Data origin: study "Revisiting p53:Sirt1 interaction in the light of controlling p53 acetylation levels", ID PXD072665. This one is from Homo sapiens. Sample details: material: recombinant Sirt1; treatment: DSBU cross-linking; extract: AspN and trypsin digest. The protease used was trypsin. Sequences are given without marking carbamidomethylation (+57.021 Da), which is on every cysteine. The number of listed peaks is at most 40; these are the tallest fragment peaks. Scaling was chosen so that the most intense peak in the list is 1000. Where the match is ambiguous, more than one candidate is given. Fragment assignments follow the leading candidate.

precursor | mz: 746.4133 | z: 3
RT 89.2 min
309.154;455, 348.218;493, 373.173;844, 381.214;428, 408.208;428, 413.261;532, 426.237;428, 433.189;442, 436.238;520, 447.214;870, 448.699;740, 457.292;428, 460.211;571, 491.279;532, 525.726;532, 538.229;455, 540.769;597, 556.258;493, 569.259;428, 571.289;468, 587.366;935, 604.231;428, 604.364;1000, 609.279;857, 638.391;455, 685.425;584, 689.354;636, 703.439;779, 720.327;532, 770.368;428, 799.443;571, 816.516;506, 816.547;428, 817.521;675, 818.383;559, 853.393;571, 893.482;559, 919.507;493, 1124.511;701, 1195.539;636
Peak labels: 604.364 y6 | 609.279 b5 | 373.173 KDE internal | 703.439 y7 | 1195.539 b10 | 685.425 y7-H2O | 893.482 b16-H2O++ | 491.279 y5 | 720.327 b6-NH3 | 816.516 y8
Call: AMKYDKDEVDLLIVIGSSLK - 0.90
Monoisotopic mass: 2236.2025 Da | Precursor error: +7.0 ppm | Bonds covered: 6 of 19 | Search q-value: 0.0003 | Organism: Homo sapiens | Precursor neutral mass: 2236.218 Da | Order taken from the database: A1-D5, K6-D10, G16-K20